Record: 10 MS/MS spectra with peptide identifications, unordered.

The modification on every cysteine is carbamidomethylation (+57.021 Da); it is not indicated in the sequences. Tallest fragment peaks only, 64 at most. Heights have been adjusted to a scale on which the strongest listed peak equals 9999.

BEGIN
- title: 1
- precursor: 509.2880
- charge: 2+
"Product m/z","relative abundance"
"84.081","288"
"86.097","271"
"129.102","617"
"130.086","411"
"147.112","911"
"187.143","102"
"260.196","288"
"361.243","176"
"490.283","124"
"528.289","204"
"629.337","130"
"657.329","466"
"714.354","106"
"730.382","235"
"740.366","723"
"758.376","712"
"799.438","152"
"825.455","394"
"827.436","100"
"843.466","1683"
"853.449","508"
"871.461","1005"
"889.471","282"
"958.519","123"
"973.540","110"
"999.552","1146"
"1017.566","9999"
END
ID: RGGKEETIK (confidence 99%)
Modifications: none; Share of listed intensity explained: 88%
What each peak is:
y1: 147.112
y2: 260.196
y3: 361.243
y4: 490.283
b5: 528.289
b6: 657.329
b7: 758.376
b8: 871.461
y1-H2O: 129.102
y1-NH3: 130.086
b7-H2O: 740.366
b8-H2O: 853.449
a6: 629.337
a7: 730.382
a8: 843.466
p: 1017.566
K-NH3 immonium: 84.081
L/I immonium: 86.097

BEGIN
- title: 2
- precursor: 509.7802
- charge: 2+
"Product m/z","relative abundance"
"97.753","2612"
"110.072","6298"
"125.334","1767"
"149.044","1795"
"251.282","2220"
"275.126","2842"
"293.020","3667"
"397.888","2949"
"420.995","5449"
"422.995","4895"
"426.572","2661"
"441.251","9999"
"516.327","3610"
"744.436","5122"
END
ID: HHLDGGVRK (confidence 90%)
Modifications: none; Share of listed intensity explained: 50%
What each peak is:
y5: 516.327
y7: 744.436
y8++: 441.251
b2: 275.126
H immonium: 110.072

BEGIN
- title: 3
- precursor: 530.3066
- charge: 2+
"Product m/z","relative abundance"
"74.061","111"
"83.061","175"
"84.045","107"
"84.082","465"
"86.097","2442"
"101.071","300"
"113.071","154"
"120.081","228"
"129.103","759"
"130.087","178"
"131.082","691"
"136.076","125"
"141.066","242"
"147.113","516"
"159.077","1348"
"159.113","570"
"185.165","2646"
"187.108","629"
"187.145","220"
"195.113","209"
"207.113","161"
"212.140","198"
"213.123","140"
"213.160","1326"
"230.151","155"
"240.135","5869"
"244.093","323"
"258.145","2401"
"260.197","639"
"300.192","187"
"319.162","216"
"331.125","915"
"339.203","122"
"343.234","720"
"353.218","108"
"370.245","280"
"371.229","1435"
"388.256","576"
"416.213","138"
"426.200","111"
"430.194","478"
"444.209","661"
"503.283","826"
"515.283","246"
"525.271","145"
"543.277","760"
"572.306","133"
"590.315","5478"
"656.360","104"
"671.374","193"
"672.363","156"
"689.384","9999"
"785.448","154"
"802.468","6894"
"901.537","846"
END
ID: ASVIVSDQLK (confidence 99%)
Modifications: none; Share of listed intensity explained: 94%
What each peak is:
y1: 147.113
y2: 260.197
y3: 388.256
y4: 503.283
y5: 590.315
y6: 689.384
y7: 802.468
y8: 901.537
b2: 159.077
b3: 258.145
b4: 371.229
b7: 672.363
y1-H2O: 129.103
y1-NH3: 130.087
y3-H2O: 370.245
y5-H2O: 572.306
y6-H2O: 671.374
y7-NH3: 785.448
b2-H2O: 141.066
b3-H2O: 240.135
b4-H2O: 353.218
a2: 131.082
a3: 230.151
a4: 343.234
SV-CO internal: 159.113
VI-CO internal: 185.165
SV internal: 187.108
VI internal: 213.160
DQ internal: 244.093
SVI internal: 300.192
SDQ internal: 331.125
VSDQ internal: 430.194
SDQL internal: 444.209
Q-NH3 immonium: 84.045
K-NH3 immonium: 84.082
L/I immonium: 86.097
Q immonium: 101.071

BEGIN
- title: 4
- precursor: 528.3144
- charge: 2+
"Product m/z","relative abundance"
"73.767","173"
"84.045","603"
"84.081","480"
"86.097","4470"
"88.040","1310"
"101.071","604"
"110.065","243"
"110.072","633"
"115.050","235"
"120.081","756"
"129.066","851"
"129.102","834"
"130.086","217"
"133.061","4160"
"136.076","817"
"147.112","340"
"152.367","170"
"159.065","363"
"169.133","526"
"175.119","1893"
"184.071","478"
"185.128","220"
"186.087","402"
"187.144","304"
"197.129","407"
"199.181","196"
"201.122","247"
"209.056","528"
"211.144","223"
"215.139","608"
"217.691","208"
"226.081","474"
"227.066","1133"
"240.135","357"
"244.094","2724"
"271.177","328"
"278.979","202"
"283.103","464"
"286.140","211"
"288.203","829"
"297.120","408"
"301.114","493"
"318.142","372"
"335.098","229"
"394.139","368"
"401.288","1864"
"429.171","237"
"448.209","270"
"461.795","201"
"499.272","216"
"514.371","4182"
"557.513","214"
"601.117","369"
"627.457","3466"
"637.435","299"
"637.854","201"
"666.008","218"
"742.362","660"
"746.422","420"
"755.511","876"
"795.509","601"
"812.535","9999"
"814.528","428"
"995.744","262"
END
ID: DQGQILLLR (confidence 99%)
Modifications: none; Share of listed intensity explained: 65%
What each peak is:
y1: 175.119
y2: 288.203
y3: 401.288
y4: 514.371
y5: 627.457
y6: 755.511
y7: 812.535
b2: 244.094
b3: 301.114
b4: 429.171
y2-NH3: 271.177
y7-NH3: 795.509
b2-H2O: 226.081
b2-NH3: 227.066
b3-H2O: 283.103
a1: 88.040
QG internal: 186.087
Q-NH3 immonium: 84.045
L/I immonium: 86.097
Q immonium: 101.071

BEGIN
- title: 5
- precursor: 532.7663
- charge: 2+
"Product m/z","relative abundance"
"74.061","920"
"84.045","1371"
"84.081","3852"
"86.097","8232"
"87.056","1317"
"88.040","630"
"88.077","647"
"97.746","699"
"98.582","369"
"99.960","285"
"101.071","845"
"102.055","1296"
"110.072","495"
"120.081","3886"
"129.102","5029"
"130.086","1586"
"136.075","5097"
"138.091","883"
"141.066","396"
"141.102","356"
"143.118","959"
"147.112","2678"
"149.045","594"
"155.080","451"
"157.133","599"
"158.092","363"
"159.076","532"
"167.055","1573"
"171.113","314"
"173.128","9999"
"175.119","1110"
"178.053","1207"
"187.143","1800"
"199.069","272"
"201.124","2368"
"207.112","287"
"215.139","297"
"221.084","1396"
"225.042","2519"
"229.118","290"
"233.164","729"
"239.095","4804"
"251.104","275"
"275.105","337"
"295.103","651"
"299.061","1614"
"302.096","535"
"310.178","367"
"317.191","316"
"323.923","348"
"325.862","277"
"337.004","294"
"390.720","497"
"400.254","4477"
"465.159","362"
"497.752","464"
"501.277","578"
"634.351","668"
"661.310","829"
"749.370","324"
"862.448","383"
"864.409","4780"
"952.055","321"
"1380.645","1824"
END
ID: SLDDAYPGVK (confidence 99%)
Modifications: none; Share of listed intensity explained: 55%
What each peak is:
y1: 147.112
y4: 400.254
y6: 634.351
y7: 749.370
y8: 864.409
b2: 201.124
y1-H2O: 129.102
y1-NH3: 130.086
a2: 173.128
PG internal: 155.080
LD internal: 229.118
DDA internal: 302.096
DDAY internal: 465.159
K-NH3 immonium: 84.081
L/I immonium: 86.097
D immonium: 88.040
Y immonium: 136.075

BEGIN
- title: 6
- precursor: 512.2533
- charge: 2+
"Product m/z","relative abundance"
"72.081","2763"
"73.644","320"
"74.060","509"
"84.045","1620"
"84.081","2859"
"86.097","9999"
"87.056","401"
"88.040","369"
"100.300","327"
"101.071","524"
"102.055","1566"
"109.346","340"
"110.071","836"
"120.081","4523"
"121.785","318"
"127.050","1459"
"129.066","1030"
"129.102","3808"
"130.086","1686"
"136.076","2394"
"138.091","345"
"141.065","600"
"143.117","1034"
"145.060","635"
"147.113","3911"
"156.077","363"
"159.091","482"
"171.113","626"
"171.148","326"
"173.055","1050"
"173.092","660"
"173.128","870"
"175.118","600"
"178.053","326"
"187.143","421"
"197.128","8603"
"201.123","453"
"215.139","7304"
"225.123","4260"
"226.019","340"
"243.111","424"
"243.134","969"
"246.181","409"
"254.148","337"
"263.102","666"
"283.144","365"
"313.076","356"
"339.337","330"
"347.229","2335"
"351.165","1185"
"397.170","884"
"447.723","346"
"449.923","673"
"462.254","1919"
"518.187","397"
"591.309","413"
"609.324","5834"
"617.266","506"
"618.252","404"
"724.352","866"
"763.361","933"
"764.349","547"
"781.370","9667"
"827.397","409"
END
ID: ELGDFDTVK (confidence 99%)
Modifications: none; Share of listed intensity explained: 74%
What each peak is:
y1: 147.113
y2: 246.181
y3: 347.229
y4: 462.254
y5: 609.324
y6: 724.352
y7: 781.370
b2: 243.134
y1-H2O: 129.102
y1-NH3: 130.086
y5-H2O: 591.309
y7-H2O: 763.361
y7-NH3: 764.349
b2-H2O: 225.123
b4-H2O: 397.170
a1: 102.055
a2: 215.139
LG-CO internal: 143.117
GD-CO internal: 145.060
LG internal: 171.113
GD internal: 173.055
TV-CO internal: 173.128
TV internal: 201.123
DF internal: 263.102
V immonium: 72.081
T immonium: 74.060
E-H2O immonium: 84.045
K-NH3 immonium: 84.081
L/I immonium: 86.097
D immonium: 88.040
F immonium: 120.081

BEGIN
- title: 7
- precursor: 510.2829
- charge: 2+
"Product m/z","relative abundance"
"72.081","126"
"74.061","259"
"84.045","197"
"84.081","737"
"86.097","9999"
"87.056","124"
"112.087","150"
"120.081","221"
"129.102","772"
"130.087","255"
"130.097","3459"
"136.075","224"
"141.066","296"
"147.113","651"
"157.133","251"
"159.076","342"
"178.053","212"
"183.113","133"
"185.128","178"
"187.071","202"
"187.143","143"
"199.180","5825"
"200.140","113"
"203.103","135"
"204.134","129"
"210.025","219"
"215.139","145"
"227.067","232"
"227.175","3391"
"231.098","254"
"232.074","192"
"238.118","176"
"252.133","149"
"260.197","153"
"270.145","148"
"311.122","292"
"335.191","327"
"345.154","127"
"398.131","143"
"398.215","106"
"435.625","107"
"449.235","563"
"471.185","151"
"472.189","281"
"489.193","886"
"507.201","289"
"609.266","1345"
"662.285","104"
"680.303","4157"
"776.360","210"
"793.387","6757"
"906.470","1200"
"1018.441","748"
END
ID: ILIACNSTK (confidence 99%)
Modifications: only the fixed ones; Share of listed intensity explained: 78%
What each peak is:
y1: 147.113
y3: 335.191
y4: 449.235
y5: 609.266
y6: 680.303
y7: 793.387
y8: 906.470
b2: 227.175
y1-H2O: 129.102
y1-NH3: 130.087
y7-NH3: 776.360
a2: 199.180
IA-CO internal: 157.133
IA internal: 185.128
AC internal: 232.074
T immonium: 74.061
K-NH3 immonium: 84.081
L/I immonium: 86.097
N immonium: 87.056

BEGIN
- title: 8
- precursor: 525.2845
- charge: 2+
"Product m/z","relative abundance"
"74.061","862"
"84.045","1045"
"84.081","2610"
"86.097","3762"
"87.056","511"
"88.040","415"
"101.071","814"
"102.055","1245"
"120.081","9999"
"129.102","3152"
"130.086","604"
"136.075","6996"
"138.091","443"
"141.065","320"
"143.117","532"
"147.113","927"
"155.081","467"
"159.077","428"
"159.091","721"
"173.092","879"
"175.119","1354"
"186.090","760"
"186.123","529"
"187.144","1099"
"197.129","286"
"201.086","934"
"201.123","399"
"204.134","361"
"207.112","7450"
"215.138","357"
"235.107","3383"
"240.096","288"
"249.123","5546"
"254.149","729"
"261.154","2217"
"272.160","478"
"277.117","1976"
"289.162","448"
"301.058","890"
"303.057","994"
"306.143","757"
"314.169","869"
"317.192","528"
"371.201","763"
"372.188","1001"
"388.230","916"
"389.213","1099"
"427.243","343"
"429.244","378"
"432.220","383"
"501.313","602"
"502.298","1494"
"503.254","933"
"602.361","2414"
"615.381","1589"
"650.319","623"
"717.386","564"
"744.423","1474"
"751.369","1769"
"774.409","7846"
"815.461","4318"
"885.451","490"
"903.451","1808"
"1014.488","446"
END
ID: TGIKTWSEK (confidence 98%)
Modifications: none; Share of listed intensity explained: 28%
What each peak is:
y1: 147.113
y5: 650.319
b2: 159.077
b3: 272.160
b5: 501.313
b7: 774.409
b8: 903.451
y1-H2O: 129.102
y1-NH3: 130.086
b2-H2O: 141.065
b3-H2O: 254.149
b8-H2O: 885.451
a1: 74.061
E-H2O immonium: 84.045
K-NH3 immonium: 84.081
L/I immonium: 86.097
E immonium: 102.055
W immonium: 159.091

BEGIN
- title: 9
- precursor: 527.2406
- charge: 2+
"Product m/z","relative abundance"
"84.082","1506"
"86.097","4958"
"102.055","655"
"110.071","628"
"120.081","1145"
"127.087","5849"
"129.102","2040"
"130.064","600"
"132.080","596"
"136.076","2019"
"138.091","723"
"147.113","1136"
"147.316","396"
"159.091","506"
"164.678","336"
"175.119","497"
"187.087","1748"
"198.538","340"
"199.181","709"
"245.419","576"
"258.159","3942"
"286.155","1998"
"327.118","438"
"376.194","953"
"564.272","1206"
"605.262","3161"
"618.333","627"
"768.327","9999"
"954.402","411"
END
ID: VWYGGDNSR (confidence 99%)
Modifications: none; Share of listed intensity explained: 47%
What each peak is:
y1: 175.119
y3: 376.194
y6: 605.262
y7: 768.327
y8: 954.402
b2: 286.155
a2: 258.159
Y immonium: 136.076
W immonium: 159.091

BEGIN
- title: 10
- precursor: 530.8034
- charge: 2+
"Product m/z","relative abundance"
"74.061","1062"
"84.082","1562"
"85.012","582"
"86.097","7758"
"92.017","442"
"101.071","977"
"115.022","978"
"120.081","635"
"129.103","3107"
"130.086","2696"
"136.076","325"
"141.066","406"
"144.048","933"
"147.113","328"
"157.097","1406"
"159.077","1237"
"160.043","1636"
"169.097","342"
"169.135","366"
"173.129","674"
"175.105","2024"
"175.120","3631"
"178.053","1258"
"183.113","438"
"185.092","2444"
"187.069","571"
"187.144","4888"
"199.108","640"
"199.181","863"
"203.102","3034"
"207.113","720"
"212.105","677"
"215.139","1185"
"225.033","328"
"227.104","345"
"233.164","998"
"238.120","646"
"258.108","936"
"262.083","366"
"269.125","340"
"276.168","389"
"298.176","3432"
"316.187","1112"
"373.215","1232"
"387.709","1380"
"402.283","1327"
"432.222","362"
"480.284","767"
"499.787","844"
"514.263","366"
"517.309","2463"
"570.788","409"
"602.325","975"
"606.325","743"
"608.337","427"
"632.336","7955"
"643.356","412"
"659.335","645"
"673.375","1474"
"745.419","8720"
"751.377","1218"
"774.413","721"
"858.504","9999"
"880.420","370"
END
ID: TTLIDDKVR (confidence 99%)
Modifications: none; Share of listed intensity explained: 64%
What each peak is:
y1: 175.120
y3: 402.283
y4: 517.309
y5: 632.336
y6: 745.419
y6++: 373.215
y7: 858.504
y8++: 480.284
b2: 203.102
b3: 316.187
b2-H2O: 185.092
b3-H2O: 298.176
a1: 74.061
a2: 175.105
TL-CO internal: 187.144
TL internal: 215.139
K-NH3 immonium: 84.082
L/I immonium: 86.097

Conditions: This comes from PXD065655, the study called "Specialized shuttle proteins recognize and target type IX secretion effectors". Sample species: Flavobacterium johnsoniae. The study asks which PorP/SprF-like shuttle proteins recognize Type B C-terminal domains (CTDs) of type IX secretion substrates in Flavobacterium johnsoniae. Strains producing sfGFP fused to various CTDs, or periplasmic sfGFP as a control, were cross-linked and anti-GFP pull-downs were analysed by label-free quantitative proteomics, with three biological replicates each injected three times. Cells cross-linked with DSSO, lysed in DDM, anti-GFP agarose pull-down, short SDS-PAGE stacking, in-gel trypsin digest; nanoLC C18 50 cm, Q Exactive Plus, data-dependent top-10 HCD, label-free quantification. Sample conditions: strain: CJ1827 (streptomycin-resistant derivative of ATCC 17061); material: cell lysate; medium: Casitone Yeast Extract (CYE); extract: anti-GFP co-immunoprecipitation after DSSO cross-linking. Enzyme: trypsin. The instrument was Q Exactive Plus. Where isotope peaks gave a fragment's charge, it was converted to its singly charged m/z.